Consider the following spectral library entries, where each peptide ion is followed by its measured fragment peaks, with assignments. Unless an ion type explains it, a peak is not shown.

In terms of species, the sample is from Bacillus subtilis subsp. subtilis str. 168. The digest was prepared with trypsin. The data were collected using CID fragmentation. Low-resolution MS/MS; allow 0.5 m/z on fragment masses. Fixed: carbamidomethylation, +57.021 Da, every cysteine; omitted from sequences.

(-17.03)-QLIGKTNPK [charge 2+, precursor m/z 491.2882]
226.13 6 y(2)-H2O
244.08 15 y(2)
310.24 6 a(3)
322.77 17 y(6)++
338.15 6 b(3)
358.19 6 y(3)
379.33 36 y(7)++
459.25 40 y(4)
460.37 9 y(4) M+1
482.36 100 prec-H2O++
587.32 12 y(5)
624.46 5 b(6)
644.40 59 y(6)
645.35 14 y(6) M+1
720.37 7 b(7)-H2O
721.41 8 b(7)-NH3
738.38 13 b(7)
835.46 5 b(8)
Estimated confidence: firm

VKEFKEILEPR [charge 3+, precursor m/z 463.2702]
175.03 4 y(1)
228.14 5 b(2)
272.15 33 y(2)
357.20 4 b(3)
401.18 15 y(3)
430.35 24 y(10)+++
437.63 11 b(7)++
494.38 6 b(8)++
504.41 4 b(4)
514.30 29 y(4)
515.46 5 y(4) M+1
516.55 22 y(8)++
559.03 16 b(9)++
571.96 60 y(9)-H2O++
580.99 100 y(9)++
627.52 16 y(5)
632.42 8 b(5)
645.11 33 y(10)++
756.50 6 y(6)
Estimated confidence: firm